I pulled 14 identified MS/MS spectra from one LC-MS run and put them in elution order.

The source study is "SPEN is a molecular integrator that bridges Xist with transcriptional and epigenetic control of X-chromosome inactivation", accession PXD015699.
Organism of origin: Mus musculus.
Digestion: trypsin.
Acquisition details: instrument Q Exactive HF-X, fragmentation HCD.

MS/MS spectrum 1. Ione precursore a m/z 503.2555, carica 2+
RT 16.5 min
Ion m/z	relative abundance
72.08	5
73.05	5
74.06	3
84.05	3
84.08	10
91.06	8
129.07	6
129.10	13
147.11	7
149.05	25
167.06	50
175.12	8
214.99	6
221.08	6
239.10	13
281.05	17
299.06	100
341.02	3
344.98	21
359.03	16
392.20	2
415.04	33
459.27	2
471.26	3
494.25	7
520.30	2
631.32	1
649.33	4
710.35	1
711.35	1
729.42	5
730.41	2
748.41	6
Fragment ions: 147.11 = y1 +K, 392.20 = y3 +NM, 520.30 = y4 +K, 649.33 = y5 +E, 748.41 = y6 +V, 129.10 = y1-H2O, 631.32 = y5-H2O, 710.35 = b6-H2O, 494.25 = prec-H2O^2+, 72.08 = Imm-V, 84.05 = Imm-E-H2O, 84.08 = Imm-K-NH3
Proposed sequence: EQVEKNMK
Conf.: fairly confident
Not ruled out: none found
Calculated monoisotopic mass: 1004.4961 Da; Bond coverage: 5 of 7; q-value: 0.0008; Protein match: Splicing factor, proline- and glutamine-rich (Sfpq, Q8VIJ6)

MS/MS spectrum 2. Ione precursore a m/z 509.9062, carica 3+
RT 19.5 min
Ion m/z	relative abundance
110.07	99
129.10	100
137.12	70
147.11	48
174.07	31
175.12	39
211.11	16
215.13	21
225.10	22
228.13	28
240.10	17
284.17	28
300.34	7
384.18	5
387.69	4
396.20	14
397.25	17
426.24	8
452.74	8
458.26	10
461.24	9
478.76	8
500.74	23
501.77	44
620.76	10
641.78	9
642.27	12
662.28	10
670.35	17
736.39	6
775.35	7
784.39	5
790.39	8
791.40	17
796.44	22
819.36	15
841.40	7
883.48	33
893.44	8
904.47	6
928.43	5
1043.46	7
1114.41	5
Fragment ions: 147.11 = y1 +K, 284.17 = y2 +H, 397.25 = y3 +I, 670.35 = y6 +TGD, 784.39 = y7 +N, 841.40 = y8 +G, 928.43 = y9 +S, 1043.46 = y10 +D, 228.13 = b2 +VQ, 129.10 = y1-H2O, 384.18 = y7-NH3^2+, 641.78 = y12-H2O^2+, 642.27 = y12-NH3^2+, 211.11 = b2-NH3, 1114.41 = b11-NH3, 110.07 = Imm-H
Proposed sequence: VQQEDSGNTGDIHK
Conf.: confident
Not ruled out: none found
Calculated monoisotopic mass: 1526.6961 Da; Bond coverage: 9 of 13; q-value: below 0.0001; Protein match: Protein TASOR (Tasor, Q69ZR9)

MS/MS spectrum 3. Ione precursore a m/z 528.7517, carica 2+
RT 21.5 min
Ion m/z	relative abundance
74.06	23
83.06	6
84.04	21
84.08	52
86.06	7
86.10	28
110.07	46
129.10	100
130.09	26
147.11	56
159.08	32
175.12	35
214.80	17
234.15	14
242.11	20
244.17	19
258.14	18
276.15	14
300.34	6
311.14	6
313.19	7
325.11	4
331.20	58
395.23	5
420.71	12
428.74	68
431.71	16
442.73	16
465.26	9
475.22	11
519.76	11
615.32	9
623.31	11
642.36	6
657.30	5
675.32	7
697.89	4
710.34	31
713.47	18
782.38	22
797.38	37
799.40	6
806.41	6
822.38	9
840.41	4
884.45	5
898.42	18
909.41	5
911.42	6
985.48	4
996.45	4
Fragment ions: 147.11 = y1 +K, 395.23 = y3 +FT, 623.31 = y5 +NN, 710.34 = y6 +S, 797.38 = y7 +S, 898.42 = y8 +T, 159.08 = b2 +AS, 129.10 = y1-H2O, 130.09 = y1-NH3, 242.11 = b3-H2O, 74.06 = Imm-T, 84.08 = Imm-K-NH3
Proposed sequence: ASTSSNNFTK
Conf.: confident
Not ruled out: none found
Calculated monoisotopic mass: 1055.4884 Da; Bond coverage: 6 of 9; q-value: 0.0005; Protein match: Transcription initiation factor TFIID subunit 3 (Taf3, Q5HZG4)

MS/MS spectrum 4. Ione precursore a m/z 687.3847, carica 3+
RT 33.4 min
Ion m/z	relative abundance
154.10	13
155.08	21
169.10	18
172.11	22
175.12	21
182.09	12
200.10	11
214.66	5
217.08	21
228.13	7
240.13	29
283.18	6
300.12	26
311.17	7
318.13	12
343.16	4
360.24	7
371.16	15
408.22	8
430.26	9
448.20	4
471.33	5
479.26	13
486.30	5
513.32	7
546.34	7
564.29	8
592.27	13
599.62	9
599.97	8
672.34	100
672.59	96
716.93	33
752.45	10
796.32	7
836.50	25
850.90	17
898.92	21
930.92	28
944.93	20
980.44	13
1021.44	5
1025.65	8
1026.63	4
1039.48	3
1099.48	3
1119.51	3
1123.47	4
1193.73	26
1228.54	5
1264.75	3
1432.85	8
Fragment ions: 471.33 = y4, 1025.65 = y9, 513.32 = y9^2+, 1193.73 = y11 +PA, 1264.75 = y12 +A, 1432.85 = y14 +PA, 716.93 = y14^2+, 752.45 = y15^2+ +A, 836.50 = y17^2+ +PA, 217.08 = b2 +SE, 318.13 = b3 +T, 300.12 = b3-H2O, 371.16 = b4-H2O, 240.13 = int APA, 311.17 = int APAA, 408.22 = int PAAPA, 479.26 = int PAAPAA
Proposed sequence: SETAPAAPAAPAPVEKTPVKK
Conf.: fairly confident
Not ruled out: none found
Calculated monoisotopic mass: 2059.1314 Da; Bond coverage: 9 of 20; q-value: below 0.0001; Protein match: Histone H1.3 (H1-3, P43277)

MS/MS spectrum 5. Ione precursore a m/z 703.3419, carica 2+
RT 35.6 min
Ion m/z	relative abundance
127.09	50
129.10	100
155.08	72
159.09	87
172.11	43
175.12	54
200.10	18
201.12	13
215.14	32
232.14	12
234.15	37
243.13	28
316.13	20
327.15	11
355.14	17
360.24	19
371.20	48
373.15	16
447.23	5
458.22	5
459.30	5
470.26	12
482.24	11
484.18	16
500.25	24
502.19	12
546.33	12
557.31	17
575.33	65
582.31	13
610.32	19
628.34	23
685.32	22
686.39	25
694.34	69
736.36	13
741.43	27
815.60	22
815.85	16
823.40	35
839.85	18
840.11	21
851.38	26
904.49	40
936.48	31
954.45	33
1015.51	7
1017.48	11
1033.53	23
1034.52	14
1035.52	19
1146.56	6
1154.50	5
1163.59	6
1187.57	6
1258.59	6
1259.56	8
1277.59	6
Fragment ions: 234.15 = y2 +SK, 371.20 = y3 +H, 500.25 = y4 +E, 628.34 = y5 +K, 741.43 = y6 +L, 904.49 = y7 +Y, 1033.53 = y8 +E, 610.32 = y9^2+ +W, 373.15 = b3 +EGW, 502.19 = b4 +E, 1259.56 = b10, 129.10 = y1-H2O, 482.24 = y4-H2O, 1015.51 = y8-H2O, 355.14 = b3-H2O, 484.18 = b4-H2O, 1017.48 = b8-H2O, 694.34 = prec-H2O^2+, 159.09 = Imm-W
Proposed sequence: EGWEYLKEHSK
Conf.: confident
Not ruled out: none found
Calculated monoisotopic mass: 1404.6674 Da; Bond coverage: 9 of 10; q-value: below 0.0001; Protein match: MICOS complex subunit MIC13 (Micos13, Q8R404)

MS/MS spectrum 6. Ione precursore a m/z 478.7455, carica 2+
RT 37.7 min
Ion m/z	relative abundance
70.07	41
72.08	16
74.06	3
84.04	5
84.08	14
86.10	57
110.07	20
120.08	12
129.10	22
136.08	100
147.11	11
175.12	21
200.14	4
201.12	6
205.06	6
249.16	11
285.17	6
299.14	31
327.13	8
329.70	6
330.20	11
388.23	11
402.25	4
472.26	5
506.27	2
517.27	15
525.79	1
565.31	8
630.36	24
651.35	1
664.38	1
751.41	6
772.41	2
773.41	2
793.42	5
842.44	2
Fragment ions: 175.12 = y1 +R, 388.23 = y4 +AAA, 517.27 = y5 +E, 630.36 = y6 +I, 793.42 = y7 +Y, 327.13 = b2 +YY, 299.14 = a2, 84.04 = Imm-E-H2O, 86.10 = Imm-L/I, 136.08 = Imm-Y
Proposed sequence: YYIEAAAR
Conf.: confident
Not ruled out: none found
Calculated monoisotopic mass: 955.4763 Da; Bond coverage: 5 of 7; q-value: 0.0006

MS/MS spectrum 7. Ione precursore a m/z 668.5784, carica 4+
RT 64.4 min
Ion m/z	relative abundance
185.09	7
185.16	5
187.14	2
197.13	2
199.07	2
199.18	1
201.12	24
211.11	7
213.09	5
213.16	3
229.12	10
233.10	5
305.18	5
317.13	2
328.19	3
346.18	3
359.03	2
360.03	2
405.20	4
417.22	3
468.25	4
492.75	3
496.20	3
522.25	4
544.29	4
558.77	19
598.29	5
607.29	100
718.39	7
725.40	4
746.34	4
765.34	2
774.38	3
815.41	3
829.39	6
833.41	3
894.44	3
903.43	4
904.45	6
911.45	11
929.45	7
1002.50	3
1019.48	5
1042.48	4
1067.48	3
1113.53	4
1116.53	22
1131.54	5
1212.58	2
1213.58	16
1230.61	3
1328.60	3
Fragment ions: 305.18 = y3 +SAK, 468.25 = y4 +Y, 718.39 = y6 +HL, 833.41 = y7 +D, 417.22 = y7^2+, 904.45 = y8 +A, 1019.48 = y9 +D, 1116.53 = y10 +P, 558.77 = y10^2+, 1213.58 = y11 +P, 607.29 = y11^2+, 405.20 = y11^3+, 1328.60 = y12 +D, 229.12 = b2 +EV, 815.41 = b7, 929.45 = b8 +N, 1131.54 = b10 +MA, 1230.61 = b11 +V, 598.29 = y11-H2O^2+, 211.11 = b2-H2O, 911.45 = b8-H2O, 1042.48 = b9-H2O, 1113.53 = b10-H2O, 1212.58 = b11-H2O, 201.12 = a2, 185.09 = int DP-CO, 185.16 = int VL-CO, 213.09 = int DP, 213.16 = int VL, 317.13 = int NMA, 328.19 = int VLD, 496.20 = int PPDAD
Proposed sequence: EVESLEKNMAVLDPPDADHLYSAK
Conf.: confident
Not ruled out: none found
Calculated monoisotopic mass: 2670.2847 Da; Bond coverage: 14 of 23; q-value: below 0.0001; Protein match: Cell division cycle and apoptosis regulator protein 1 (Ccar1, Q8CH18)

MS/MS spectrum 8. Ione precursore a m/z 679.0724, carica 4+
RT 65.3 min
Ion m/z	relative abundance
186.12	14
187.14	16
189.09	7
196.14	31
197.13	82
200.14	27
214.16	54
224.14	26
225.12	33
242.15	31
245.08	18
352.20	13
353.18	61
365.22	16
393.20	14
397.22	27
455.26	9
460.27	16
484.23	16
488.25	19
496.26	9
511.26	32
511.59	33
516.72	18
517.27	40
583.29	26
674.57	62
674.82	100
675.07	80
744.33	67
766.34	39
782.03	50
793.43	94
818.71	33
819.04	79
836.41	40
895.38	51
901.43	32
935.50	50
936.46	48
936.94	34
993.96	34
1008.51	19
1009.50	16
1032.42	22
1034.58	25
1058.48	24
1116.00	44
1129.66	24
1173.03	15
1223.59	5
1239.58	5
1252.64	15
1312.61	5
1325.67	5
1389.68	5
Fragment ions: 766.34 = y6, 895.38 = y7 +E, 1032.42 = y8 +H, 516.72 = y8^2+, 836.41 = y13^2+, 936.46 = y15^2+ +AE, 993.96 = y16^2+ +D, 1058.48 = y17^2+ +E, 1116.00 = y18^2+ +D, 744.33 = y18^3+, 782.03 = y19^3+ +L, 242.15 = b2 +QL, 224.14 = b2-H2O, 225.12 = b2-NH3, 352.20 = b3-H2O, 353.18 = b3-NH3, 901.43 = b15-NH3^2+, 214.16 = a2, 674.57 = prec-H2O^4+, 674.82 = prec-NH3^4+, 245.08 = int DE, 675.07 = prec-NH3^4+ M+1
Proposed sequence: QLQLDEDAELERQLHEDEEFAR
Conf.: fairly confident
Not ruled out: none found
Calculated monoisotopic mass: 2712.2627 Da; Bond coverage: 10 of 21; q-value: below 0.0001; Protein match: Replication factor C subunit 1 (Rfc1, P35601)
Likely interfering peptide: KGAGKEQPLEMGVHSMVAAPLSMFAK [z=4] - 186.12 = b2, 365.22 = y3, 496.26 = y4, 583.29 = y5, 793.43 = y7, 935.50 = y9, 1252.64 = y12

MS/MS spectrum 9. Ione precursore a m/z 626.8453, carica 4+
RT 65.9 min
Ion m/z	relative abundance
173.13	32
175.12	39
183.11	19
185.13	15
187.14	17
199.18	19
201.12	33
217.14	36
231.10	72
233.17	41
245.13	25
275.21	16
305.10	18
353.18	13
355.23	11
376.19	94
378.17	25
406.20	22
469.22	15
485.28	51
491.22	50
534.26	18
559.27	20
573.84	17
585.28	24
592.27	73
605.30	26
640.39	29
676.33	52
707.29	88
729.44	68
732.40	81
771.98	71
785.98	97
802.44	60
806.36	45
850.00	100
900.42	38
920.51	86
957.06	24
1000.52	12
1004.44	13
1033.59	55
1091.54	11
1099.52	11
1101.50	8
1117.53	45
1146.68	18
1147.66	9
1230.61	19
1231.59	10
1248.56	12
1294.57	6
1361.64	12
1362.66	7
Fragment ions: 175.12 = y1 +R, 376.19 = y4 +GSG, 491.22 = y5 +D, 592.27 = y6 +T, 707.29 = y7 +D, 806.36 = y8 +V, 802.44 = y23^3+, 729.44 = b14^2+, 785.98 = b15^2+ +I, 850.00 = b16^2+ +Q, 957.06 = b18^2+ +VD
Proposed sequence: VGVGIRSSYIRVLGIQVDTDGSGR
Conf.: fairly confident
Not ruled out: none found
Calculated monoisotopic mass: 2503.3507 Da; Bond coverage: 9 of 23; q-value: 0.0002; Protein match: DNA replication licensing factor MCM5 (Mcm5, P49718)

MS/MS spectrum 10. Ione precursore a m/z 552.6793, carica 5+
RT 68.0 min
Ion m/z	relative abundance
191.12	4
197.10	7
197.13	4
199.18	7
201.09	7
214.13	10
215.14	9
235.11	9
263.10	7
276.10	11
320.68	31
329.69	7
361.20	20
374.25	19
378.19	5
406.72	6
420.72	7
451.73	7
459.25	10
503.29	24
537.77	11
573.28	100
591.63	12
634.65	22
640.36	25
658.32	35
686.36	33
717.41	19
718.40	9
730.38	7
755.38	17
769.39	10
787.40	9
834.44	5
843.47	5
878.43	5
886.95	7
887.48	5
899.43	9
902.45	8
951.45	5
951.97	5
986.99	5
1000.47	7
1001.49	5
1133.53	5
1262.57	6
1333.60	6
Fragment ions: 374.25 = y3 +KAR, 503.29 = y4 +E, 640.36 = y5 +H, 320.68 = y5^2+, 755.38 = y6 +D, 378.19 = y6^2+, 902.45 = y7 +F, 451.73 = y7^2+, 537.77 = y9^2+ +TA, 886.95 = y14^2+, 591.63 = y14^3+, 951.45 = y15^2+ +E, 634.65 = y15^3+, 986.99 = y16^2+ +A, 658.32 = y16^3+, 214.13 = b2 +GR, 361.20 = b3 +F, 573.28 = b5 +PD, 686.36 = b6 +L, 787.40 = b7 +T, 878.43 = y14-NH3^2+, 197.10 = b2-NH3, 769.39 = b7-H2O, 420.72 = b8-H2O^2+, 197.13 = int LT-H2O, 201.09 = int AE, 215.14 = int LT, 235.11 = int FD-CO, 263.10 = int FD
Proposed sequence: GRFPDLTAELQRWDTAFDHEKAR
Conf.: confident
Not ruled out: none found
Calculated monoisotopic mass: 2758.3576 Da; Bond coverage: 13 of 22; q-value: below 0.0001; Protein match: DNA mismatch repair protein Msh6 (Msh6, P54276)

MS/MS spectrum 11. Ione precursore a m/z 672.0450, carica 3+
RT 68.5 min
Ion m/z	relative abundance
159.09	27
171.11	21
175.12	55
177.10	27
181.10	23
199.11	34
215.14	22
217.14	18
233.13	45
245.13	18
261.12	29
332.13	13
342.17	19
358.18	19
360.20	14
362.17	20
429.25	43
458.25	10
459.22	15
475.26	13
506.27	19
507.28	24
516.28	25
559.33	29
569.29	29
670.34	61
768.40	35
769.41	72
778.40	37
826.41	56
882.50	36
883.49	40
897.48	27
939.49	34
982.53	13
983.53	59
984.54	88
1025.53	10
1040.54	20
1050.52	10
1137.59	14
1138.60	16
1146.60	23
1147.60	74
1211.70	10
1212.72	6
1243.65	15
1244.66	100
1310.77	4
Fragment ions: 175.12 = y1 +R, 559.33 = y4 +VRE, 897.48 = b8, 1025.53 = b9 +Q, 1138.60 = b10 +L, 769.41 = b14-NH3^2+
Proposed sequence: RDLALVNDQLLGFVRER
Conf.: fairly confident
Not ruled out: none found
Calculated monoisotopic mass: 2013.1120 Da; Bond coverage: 5 of 16; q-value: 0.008; Protein match: Sister chromatid cohesion protein PDS5 homolog A (Pds5a, Q6A026)

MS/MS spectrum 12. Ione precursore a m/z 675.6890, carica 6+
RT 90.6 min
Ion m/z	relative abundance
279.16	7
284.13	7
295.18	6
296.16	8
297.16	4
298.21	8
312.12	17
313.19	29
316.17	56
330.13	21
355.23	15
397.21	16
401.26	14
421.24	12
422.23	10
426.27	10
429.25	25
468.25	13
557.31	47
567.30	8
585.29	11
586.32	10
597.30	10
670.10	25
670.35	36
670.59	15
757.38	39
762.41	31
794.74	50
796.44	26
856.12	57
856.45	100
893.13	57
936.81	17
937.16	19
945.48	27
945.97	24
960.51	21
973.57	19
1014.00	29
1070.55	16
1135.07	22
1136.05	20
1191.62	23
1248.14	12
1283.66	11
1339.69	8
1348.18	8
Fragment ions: 468.25 = y4, 567.30 = y5 +V, 973.57 = y8 +HLR, 762.41 = y13^2+, 945.48 = y16^2+ +NHD, 1014.00 = y17^2+ +H, 1070.55 = y18^2+ +L, 1135.07 = y19^2+ +E, 1191.62 = y20^2+ +I, 794.74 = y20^3+, 1248.14 = y21^2+ +L, 1283.66 = y22^2+ +A, 856.12 = y22^3+, 316.17 = b3 +MAL, 429.25 = b4 +I, 557.31 = b5 +Q, 796.44 = b8-H2O, 1339.69 = b25-H2O^2+, 401.26 = a4, 298.21 = int ALI, 312.12 = int EEA-H2O, 313.19 = int AIQ, 330.13 = int EEA, 355.23 = int LIQ, 426.27 = int ALIQ, 856.45 = y22^3+ M+1
Proposed sequence: MALIQLGSVEEAIQALIELHNHDLGENHHLRVSFSK
Conf.: fairly confident
Not ruled out: none found
Calculated monoisotopic mass: 4048.0953 Da; Bond coverage: 14 of 35; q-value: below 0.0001; Protein match: Polypyrimidine tract-binding protein 3 (Ptbp3, Q8BHD7)

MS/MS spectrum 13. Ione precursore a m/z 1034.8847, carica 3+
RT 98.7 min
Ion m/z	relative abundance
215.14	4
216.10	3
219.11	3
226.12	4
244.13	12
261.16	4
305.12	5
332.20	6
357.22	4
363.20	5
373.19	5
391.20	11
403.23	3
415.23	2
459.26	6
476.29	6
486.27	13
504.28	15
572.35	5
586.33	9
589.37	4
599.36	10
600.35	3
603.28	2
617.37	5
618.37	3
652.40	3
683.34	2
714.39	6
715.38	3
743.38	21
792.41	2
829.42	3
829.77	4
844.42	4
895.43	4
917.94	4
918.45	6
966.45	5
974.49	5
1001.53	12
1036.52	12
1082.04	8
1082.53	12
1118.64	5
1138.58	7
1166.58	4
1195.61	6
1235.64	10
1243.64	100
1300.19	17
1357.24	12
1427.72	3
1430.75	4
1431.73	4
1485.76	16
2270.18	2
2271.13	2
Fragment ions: 1485.76 = y14, 743.38 = y14^2+, 917.94 = y17^2+ +YAD, 974.49 = y18^2+ +I, 1082.04 = y20^2+ +SQ, 1138.58 = y21^2+ +L, 1243.64 = y23^2+ +PI, 1300.19 = y24^2+ +L, 244.13 = b3 +TAA, 391.20 = b4 +F, 504.28 = b5 +L, 617.37 = b6 +L, 226.12 = b3-H2O, 373.19 = b4-H2O, 486.27 = b5-H2O, 599.36 = b6-H2O, 363.20 = a4, 476.29 = a5, 589.37 = a6, 216.10 = int SQ, 219.11 = int AF, 261.16 = int FL, 332.20 = int AFL, 403.23 = int AAFL, 918.45 = y17^2+ M+1
Proposed sequence: TAAFLLPILSQIYADGPGEALRAMKENGR
Conf.: fairly confident
Not ruled out: none found
Calculated monoisotopic mass: 3101.6332 Da; Bond coverage: 9 of 28; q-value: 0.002; Protein match: ATP-dependent RNA helicase DDX3X (Ddx3x, Q62167)

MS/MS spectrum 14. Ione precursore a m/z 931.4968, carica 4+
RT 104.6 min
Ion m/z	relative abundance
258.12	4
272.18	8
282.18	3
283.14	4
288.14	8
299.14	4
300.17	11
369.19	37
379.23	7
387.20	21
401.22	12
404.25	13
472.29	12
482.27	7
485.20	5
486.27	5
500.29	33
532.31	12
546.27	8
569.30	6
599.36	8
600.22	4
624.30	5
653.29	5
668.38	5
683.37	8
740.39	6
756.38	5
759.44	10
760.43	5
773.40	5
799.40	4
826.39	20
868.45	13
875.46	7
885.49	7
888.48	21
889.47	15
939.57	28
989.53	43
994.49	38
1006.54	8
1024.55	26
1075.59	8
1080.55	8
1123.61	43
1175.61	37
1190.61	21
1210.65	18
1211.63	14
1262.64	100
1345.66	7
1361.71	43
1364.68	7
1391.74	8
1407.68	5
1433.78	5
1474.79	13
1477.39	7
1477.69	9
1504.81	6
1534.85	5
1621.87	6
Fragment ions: 939.57 = y8, 1534.85 = y13, 1621.87 = y14 +S, 1024.55 = y18^2+, 683.37 = y18^3+, 1123.61 = y20^2+ +PT, 1210.65 = y22^2+ +SS, 826.39 = b8, 994.49 = b10 +PA, 1190.61 = b12 +PV, 1391.74 = y26-H2O^2+, 1504.81 = y28-H2O^2+, 299.14 = int PNS, 485.20 = int PNSGE
Proposed sequence: ILDPNSGEPAPVLSSPTPTDLSTFLSFPSPEKLLR
Conf.: fairly confident
Not ruled out: none found
Calculated monoisotopic mass: 3721.9455 Da; Bond coverage: 9 of 34; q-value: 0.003; Protein match: Ran GTPase-activating protein 1 (Rangap1, P46061)